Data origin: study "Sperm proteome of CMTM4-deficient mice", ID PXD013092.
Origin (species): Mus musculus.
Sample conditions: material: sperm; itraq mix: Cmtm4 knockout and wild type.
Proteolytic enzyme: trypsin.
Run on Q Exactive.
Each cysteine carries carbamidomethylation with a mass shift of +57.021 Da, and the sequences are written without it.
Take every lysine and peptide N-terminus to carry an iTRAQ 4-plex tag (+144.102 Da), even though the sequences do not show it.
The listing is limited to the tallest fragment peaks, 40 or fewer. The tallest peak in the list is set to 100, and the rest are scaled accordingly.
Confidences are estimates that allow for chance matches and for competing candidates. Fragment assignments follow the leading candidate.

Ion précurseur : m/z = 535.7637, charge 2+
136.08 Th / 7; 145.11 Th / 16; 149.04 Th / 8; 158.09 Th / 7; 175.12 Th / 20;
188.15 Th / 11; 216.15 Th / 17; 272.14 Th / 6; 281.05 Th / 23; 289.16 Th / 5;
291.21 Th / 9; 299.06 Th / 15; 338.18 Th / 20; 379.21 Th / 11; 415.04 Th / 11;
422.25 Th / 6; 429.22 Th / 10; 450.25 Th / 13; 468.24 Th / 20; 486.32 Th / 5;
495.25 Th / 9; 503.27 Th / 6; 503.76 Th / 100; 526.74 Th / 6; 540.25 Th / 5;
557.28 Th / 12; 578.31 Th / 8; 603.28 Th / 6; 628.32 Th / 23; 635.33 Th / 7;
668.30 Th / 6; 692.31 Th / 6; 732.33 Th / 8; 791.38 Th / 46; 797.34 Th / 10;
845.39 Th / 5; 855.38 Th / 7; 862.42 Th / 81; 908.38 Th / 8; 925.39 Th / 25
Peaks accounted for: y1 (175.12), y2 (289.16), y6 (692.31), y7 (855.38), b1 (216.15), b2 (379.21), b3 (450.25), b4 (578.31), b5 (635.33), y1-NH3 (158.09), y2-NH3 (272.14), y4-CH4SO (429.22), y5-CH4SO (557.28), y6-CH4SO (628.32), y7-CH4SO (791.38), a1 (188.15), a3 (422.25), p-CH4SO²⁺ (503.76), Y immonium (136.08), intact tag (145.11)
Best hit: AYAQGM(ox)NR (confidence 99%)
Mods: oxidation on M6; Formula: C41[13C]3H71N14[15N]O14S; Mass error: +3.0 ppm; Explained intensity: 54%; Bonds covered: 7 of 7; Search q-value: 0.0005; Protein match: Citrate synthase (Csl, Q80X68); Organism: Mus musculus; Order not shown by the fragments: none